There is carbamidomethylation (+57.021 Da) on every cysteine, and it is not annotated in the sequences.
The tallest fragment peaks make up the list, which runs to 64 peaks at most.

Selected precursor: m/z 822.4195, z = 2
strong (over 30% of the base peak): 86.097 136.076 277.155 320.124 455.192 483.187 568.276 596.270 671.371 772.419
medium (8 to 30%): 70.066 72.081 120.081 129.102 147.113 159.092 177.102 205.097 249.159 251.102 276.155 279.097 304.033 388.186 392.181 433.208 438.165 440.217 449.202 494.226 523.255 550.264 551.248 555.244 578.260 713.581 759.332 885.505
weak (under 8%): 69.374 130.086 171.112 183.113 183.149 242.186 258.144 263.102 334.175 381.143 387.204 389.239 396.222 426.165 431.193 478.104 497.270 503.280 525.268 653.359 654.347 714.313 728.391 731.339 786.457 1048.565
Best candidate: GFDYLYLTPANLEK
Chance of being right: 0.99
Lower-ranked matches: none close
Modified residues: none
Formula: C78H114N16O23
Calculated monoisotopic mass: 1642.8243 Da
Error: +0.1 ppm
Intensity explained: 79%
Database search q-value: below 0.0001
Taxon: Cryptococcus neoformans
Precursor neutral mass: 1642.824 Da
Annotated peaks:
  671.371 y6
  320.124 b3
  772.419 y7
  136.076 imm Y
  596.270 b5
  483.187 b4
  86.097 imm L/I
  568.276 a5
  455.192 a4
  277.155 int YL
  205.097 b2
  177.102 a2
  392.181 int DYL
  885.505 y8
  120.081 imm F
  249.159 int YL-CO
  279.097 int DY
  147.113 y1
  251.102 int DY-CO
  129.102 y1-H2O
  70.066 imm P
  759.332 b6
  440.217 int YLY
  578.260 b5-H2O
  276.155 y2
  555.244 int DYLY
  1048.565 y9
  130.086 y1-NH3
  654.347 y6-NH3
  263.102 int FD
  389.239 y3
  731.339 a6
  258.144 y2-H2O
  525.268 int PANLE
  503.280 y4
  396.222 int PANL
  426.165 int FDY
  653.359 y6-H2O

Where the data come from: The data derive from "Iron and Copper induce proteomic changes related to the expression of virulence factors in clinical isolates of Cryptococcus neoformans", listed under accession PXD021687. Sample species: Cryptococcus neoformans VNI. Experimental condition: strain: clinical isolate 2807 (VNI); material: cytoplasmic protein extract of yeast cells; medium: minimal medium. Digestion protease: trypsin. The mass spectrometer used for acquisition was Q Exactive HF.